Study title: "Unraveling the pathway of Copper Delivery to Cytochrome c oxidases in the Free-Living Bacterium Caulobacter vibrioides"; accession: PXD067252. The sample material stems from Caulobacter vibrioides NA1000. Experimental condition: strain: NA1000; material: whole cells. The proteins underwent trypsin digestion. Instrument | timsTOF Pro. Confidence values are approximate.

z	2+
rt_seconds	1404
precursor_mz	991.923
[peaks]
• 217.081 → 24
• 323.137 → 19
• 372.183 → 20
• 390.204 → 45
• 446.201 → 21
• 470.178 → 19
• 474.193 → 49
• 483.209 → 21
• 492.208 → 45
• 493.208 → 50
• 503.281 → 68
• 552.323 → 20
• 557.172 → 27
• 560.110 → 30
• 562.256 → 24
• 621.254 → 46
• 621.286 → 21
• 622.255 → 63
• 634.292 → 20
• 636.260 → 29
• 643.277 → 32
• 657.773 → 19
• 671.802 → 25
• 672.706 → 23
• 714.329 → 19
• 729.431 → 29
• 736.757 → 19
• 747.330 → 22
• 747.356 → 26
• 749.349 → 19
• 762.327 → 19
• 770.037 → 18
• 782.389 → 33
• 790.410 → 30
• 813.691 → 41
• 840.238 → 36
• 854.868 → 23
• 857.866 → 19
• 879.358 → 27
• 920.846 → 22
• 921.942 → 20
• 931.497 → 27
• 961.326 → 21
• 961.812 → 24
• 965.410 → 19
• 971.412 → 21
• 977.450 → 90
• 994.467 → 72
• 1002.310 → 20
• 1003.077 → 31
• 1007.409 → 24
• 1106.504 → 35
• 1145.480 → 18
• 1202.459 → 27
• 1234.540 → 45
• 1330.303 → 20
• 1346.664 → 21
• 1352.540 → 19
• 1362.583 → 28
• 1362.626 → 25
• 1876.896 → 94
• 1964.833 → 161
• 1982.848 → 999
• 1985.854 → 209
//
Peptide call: FQSEEQQQ(+0.98)TEDELQDK
Probability correct: 85%
Not ruled out: FQSEEQQ(+0.98)QTEDELQDK 15%
PTMs: deamidation on Q8
Theoretical neutral mass: 1981.8389 Da
Share of listed intensity explained: 46%
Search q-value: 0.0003
Taxon: Bos taurus
Measured neutral mass: 1981.831 Da
Fragment assignments, assuming the first:
* 1982.848 = precursor
* 977.450 = y8
* 503.281 = y4
* 474.193 = b4-H2O
* 621.254 = b5
* 390.204 = y3
* 492.208 = b4
* 1234.540 = y10
* 1106.504 = y9
* 1362.583 = y11
* 747.356 = y6
* 372.183 = y3-H2O